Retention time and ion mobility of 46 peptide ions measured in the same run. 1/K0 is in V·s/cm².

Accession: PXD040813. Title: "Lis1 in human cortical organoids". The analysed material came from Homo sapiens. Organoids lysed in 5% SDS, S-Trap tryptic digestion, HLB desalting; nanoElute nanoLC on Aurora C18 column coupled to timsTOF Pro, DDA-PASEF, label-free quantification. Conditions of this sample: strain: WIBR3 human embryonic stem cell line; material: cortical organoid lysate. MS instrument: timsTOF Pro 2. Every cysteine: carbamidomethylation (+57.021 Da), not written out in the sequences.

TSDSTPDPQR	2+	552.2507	5.8	0.829
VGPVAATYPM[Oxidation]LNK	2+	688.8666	40.3	0.952
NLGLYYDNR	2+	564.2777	35.5	0.868
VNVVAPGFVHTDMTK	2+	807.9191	44.7	1.003
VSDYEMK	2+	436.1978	10.2	0.755
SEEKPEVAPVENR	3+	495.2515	13.3	0.759
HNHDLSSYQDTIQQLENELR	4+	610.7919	92.1	0.847
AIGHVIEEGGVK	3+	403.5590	20.1	0.734
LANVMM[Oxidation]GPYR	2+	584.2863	32.4	0.857
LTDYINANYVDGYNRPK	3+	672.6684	44.5	0.907
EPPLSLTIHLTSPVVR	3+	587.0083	62.7	0.866
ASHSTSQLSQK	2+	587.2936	0.5	0.854
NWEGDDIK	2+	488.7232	20.5	0.803
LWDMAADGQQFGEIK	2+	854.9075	60.5	1.044
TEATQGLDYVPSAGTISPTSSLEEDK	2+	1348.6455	59.2	1.268
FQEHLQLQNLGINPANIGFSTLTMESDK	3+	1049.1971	83.6	1.029
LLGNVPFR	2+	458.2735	44.1	0.787
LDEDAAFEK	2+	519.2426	24.4	0.806
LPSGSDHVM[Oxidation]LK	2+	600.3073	17.3	0.860
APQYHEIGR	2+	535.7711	9.1	0.841
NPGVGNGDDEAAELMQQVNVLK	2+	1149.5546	69.5	1.184
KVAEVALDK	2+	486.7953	11.5	0.822
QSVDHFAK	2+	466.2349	6.4	0.787
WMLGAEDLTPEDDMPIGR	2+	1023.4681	73.2	1.129
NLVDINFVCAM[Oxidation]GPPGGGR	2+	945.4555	70.9	1.135
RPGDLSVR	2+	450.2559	8.7	0.768
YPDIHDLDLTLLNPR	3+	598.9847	71.5	0.828
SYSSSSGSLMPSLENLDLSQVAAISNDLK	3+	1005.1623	93.9	1.034
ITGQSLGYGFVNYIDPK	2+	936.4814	67.2	1.083
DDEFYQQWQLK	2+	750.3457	58.6	0.982
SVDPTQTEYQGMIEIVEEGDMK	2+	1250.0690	74.5	1.242
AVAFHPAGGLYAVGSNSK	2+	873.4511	39.4	1.055
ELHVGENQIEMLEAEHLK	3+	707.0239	52.2	0.945
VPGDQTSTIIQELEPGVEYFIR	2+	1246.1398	94.0	1.252
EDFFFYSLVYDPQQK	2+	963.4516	83.1	1.107
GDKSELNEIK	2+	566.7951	11.0	0.875
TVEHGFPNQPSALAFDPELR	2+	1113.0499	58.2	1.183
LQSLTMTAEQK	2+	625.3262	26.8	0.894
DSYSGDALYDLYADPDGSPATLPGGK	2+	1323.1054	70.3	1.282
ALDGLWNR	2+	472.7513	43.5	0.787
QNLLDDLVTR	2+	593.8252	58.7	0.883
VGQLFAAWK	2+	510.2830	50.0	0.789
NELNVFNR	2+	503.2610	34.1	0.815
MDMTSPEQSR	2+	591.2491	16.8	0.846
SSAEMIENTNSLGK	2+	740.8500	29.5	0.966
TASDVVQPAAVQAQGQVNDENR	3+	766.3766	34.3	0.869